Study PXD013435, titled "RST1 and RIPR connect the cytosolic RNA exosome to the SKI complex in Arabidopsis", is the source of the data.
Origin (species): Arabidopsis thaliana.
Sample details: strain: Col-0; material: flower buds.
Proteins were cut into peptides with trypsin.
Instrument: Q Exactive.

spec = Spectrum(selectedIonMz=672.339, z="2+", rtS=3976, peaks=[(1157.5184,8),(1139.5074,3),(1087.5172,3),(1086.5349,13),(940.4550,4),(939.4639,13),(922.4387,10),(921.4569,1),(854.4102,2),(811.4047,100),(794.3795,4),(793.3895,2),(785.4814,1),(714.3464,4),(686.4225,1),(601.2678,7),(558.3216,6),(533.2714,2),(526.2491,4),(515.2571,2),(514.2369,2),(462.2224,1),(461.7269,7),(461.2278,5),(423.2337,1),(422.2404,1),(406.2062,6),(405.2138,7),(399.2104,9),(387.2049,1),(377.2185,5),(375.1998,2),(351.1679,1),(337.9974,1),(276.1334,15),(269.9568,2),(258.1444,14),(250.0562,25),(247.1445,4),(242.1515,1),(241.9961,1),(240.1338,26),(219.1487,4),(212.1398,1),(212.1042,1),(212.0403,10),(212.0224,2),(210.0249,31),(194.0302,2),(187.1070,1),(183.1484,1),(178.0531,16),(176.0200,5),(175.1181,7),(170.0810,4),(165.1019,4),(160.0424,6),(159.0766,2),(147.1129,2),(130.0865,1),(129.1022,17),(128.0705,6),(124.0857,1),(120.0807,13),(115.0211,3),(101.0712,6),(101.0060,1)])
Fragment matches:
mz,ion
175.12,y(1)
399.21,y(3)
514.24,y(4)
601.27,y(5)
714.35,y(6)
811.40,y(7)
406.21,y(7)++
939.46,y(8)
1086.53,y(9)
159.08,b(2)
258.14,b(3)
405.21,b(4)
533.27,b(5)
793.39,y(7)-H2O
794.38,y(7)-NH3
921.46,y(8)-H2O
922.44,y(8)-NH3
461.23,y(8)-H2O++
461.73,y(8)-NH3++
240.13,b(3)-H2O
387.20,b(4)-H2O
515.26,b(5)-H2O
377.22,a(4)
187.11,SV internal
219.15,VF-CO internal
247.14,VF internal
276.13,FQ internal
375.20,VFQ internal
101.07,immonium Q
120.08,immonium F
Sequences that fit: {"ASVFQPISDSHR": "99%"}
Modifications: none; Calculated monoisotopic mass: 1342.6630 Da; Intensity explained: 61%; Neutral mass: 1342.663 Da; Termini: one end was not made by the enzyme; Order not shown by the fragments: A1-S2, S10-H11